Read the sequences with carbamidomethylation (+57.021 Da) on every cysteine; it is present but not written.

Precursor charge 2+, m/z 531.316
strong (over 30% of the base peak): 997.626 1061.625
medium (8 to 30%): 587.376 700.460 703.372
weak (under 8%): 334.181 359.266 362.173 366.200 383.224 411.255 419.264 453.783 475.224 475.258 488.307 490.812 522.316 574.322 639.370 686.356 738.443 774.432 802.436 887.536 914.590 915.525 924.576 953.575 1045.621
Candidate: M(ox)K(hib)LVEVIK
Conf.: 90%
Close rivals: -
Modifications: oxidation on M1 and hydroxyisobutyrylation on K2
Monoisotopic mass: 1060.6202 Da
Share of listed intensity explained: 77%
From protein: Hydroxyacyl-coenzyme A dehydrogenase, mitochondrial (Hadh, Q61425)
Taxon: Mus musculus
Neutral mass: 1060.617 Da
Order taken from the database: none
Identified fragments:
precursor 1061.625
y6 700.460
y5 587.376
b5 703.372
b3 475.258
y4 488.307
b2 362.173
y7 914.590
b6 802.436
b4 574.322
precursor-18^2 522.316
b5-64 639.370
b6-64 738.443
y3 359.266
b7 915.525
a2 334.181

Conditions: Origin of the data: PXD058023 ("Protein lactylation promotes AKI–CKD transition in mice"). This one is from Mus musculus. Digested with trypsin. Analysis was carried out on timsTOF Pro. Note that fragments of known charge are reported as if singly charged.